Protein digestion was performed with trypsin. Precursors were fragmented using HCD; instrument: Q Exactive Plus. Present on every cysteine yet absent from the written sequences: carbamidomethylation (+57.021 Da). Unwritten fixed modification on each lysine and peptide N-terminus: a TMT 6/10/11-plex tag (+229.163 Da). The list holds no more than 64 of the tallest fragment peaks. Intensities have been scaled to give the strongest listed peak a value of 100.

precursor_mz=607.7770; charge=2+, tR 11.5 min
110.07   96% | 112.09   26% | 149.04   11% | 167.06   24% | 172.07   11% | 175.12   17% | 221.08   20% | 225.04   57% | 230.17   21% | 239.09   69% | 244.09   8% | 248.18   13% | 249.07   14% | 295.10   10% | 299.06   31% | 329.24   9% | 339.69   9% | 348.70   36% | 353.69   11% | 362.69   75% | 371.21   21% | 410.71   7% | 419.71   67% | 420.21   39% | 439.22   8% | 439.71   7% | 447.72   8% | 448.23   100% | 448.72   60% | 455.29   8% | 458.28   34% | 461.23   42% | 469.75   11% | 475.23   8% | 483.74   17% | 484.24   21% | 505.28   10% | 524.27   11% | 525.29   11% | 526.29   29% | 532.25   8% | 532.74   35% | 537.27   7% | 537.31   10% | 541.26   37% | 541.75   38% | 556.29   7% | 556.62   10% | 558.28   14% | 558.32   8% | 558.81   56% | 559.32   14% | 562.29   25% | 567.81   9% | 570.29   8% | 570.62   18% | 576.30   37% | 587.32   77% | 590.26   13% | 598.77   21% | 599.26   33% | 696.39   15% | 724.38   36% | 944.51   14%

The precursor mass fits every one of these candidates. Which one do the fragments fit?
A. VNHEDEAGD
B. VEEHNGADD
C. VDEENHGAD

Result: B, VEEHNGADD.

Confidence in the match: very strong
Peak labels: 249.07 [y2]; 329.24 [b1]; 458.28 [b2]; 587.32 [b3]; 724.38 [b4]; 362.69 [b4(2+)]; 419.71 [b5(2+)]; 448.23 [b6(2+)]; 483.74 [b7(2+)]; 541.26 [b8(2+)]; 353.69 [b4-18(2+)]; 410.71 [b5-18(2+)]; 439.22 [b6-18(2+)]; 439.71 [b6-17(2+)]; 475.23 [b7-17(2+)]; 532.25 [b8-18(2+)]; 532.74 [b8-17(2+)]; 559.32 [a3]; 696.39 [a4]; 598.77 [precursor-18(2+)]; 599.26 [precursor-17(2+)]; 172.07 [internal-NG]; 244.09 [internal-GAD]; 110.07 [immonium H]; 230.17 [intact tag]